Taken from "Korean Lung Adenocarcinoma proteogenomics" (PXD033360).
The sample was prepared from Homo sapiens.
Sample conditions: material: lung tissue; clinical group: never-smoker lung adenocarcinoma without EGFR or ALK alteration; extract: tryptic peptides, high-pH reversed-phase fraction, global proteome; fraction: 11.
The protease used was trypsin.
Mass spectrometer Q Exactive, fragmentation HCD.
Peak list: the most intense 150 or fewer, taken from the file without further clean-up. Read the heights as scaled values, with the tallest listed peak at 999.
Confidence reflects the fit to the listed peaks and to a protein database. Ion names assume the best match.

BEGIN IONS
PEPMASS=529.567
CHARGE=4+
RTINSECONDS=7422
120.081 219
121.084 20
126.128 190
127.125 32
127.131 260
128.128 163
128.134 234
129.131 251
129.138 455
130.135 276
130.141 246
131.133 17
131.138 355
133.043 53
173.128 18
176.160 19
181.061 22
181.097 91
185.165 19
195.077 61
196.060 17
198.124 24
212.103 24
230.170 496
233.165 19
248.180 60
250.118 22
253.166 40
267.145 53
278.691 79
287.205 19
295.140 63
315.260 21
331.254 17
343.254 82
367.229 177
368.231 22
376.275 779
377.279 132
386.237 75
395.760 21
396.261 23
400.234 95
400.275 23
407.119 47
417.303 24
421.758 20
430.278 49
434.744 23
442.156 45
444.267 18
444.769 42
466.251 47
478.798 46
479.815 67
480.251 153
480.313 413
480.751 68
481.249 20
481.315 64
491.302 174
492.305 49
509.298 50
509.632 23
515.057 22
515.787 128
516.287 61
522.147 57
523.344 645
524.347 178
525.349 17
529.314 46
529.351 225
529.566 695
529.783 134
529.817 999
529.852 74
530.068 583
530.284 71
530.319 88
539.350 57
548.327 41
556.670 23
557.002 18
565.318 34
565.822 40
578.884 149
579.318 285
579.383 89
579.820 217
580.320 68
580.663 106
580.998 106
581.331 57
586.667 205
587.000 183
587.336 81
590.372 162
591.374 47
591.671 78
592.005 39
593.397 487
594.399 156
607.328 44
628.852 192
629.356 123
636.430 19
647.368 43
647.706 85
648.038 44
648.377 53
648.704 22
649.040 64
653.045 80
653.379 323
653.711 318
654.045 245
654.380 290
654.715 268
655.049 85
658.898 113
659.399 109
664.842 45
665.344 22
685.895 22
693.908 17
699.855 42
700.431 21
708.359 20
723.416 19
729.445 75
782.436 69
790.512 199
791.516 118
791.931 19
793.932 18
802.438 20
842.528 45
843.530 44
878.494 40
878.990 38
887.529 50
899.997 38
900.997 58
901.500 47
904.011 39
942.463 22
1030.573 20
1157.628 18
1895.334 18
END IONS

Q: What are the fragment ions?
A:
126.128: reporter
127.125: reporter
127.131: reporter
128.128: reporter
128.134: reporter
129.131: reporter
129.138: reporter
130.135: reporter
130.141: reporter
131.133: reporter
131.138: reporter
133.043: imm C(cam)
230.170: cleaved tag
278.691: b3++
315.260: a1
343.254: b1
376.275: y1
377.279: y1 iso1
400.234: b5++
400.275: b2
430.278: y5++
479.815: y6++
480.251: b6++
480.751: b6++ iso1
481.249: b6++ iso2
491.302: y2
492.305: y2 iso1
509.298: b11+++
509.632: b11+++ iso1
529.566: precursor++++
529.817: precursor++++ iso1
530.068: precursor++++ iso2
530.319: precursor++++ iso3
539.350: b3-NH3
578.884: y8++
579.318: b8++
579.383: y8++ iso1
579.820: b8++ iso1
580.320: b8++ iso2
580.663: b13+++
580.998: b13+++ iso1
581.331: b13+++ iso2
590.372: y3
591.374: y3 iso1
591.671: y13+++
592.005: y13+++ iso1
628.852: b9++
629.356: b9++ iso1
658.898: y9++
659.399: y9++ iso1
723.416: y10++
729.445: y4-NH3
782.436: b5-NH3
842.528: y5-NH3
843.530: y5-NH3 iso1
878.494: y13-NH3++
878.990: y13-NH3++ iso1
942.463: b6-NH3
1157.628: b8

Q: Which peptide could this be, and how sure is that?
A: (+229.16)-IGRNEC(+57.02)VVVIRVDK(+229.16) (almost certain)